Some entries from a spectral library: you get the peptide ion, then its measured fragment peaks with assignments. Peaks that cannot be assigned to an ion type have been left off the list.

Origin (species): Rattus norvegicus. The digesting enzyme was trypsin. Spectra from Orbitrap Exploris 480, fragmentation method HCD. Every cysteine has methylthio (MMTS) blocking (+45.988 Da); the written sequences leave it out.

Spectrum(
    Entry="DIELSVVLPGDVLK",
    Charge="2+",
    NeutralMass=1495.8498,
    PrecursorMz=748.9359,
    ions=[(129.10,28,"y1-H2O"),(147.11,21,"y1"),(201.12,83,"a2"),(229.12,52,"b2"),(358.16,70,"b3"),(628.37,100,"y6"),(741.46,45,"y7"),(840.52,59,"y8"),(939.59,23,"y9"),(1026.62,61,"y10")]
)
Assignment confidence: near certain

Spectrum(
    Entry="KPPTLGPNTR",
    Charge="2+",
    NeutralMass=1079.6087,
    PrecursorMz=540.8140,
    ions=[(143.12,5,"int. LG-CO"),(171.11,3,"int. LG"),(175.12,3,"y1"),(195.11,2,"int. PP"),(199.11,1,"int. PT"),(208.14,4,"b2-H2O"),(209.13,3,"b2-NH3"),(226.15,11,"b2"),(409.24,1,"int. PPTL"),(428.24,14,"y8++"),(467.76,2,"y9-H2O++"),(476.76,100,"y9++"),(487.26,2,"y4"),(531.81,7,"precursor-H2O++"),(532.30,8,"precursor-H2O++ M+1"),(544.28,9,"y5"),(657.37,6,"y6"),(758.42,7,"y7"),(837.46,1,"y8-H2O"),(838.45,1,"y8-NH3"),(855.47,58,"y8"),(952.52,13,"y9")]
)
Assignment confidence: near certain

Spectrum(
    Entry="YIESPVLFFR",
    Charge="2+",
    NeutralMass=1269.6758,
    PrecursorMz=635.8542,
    ions=[(120.08,70,"imm(F)"),(136.08,85,"imm(Y)"),(175.12,10,"y1"),(249.16,94,"a2"),(261.16,7,"int. LF"),(277.15,27,"b2"),(389.74,7,"y6++"),(406.20,7,"b3"),(469.26,7,"y3"),(582.34,8,"y4"),(778.46,44,"y6"),(865.49,43,"y7"),(994.54,100,"y8")]
)
Assignment confidence: very likely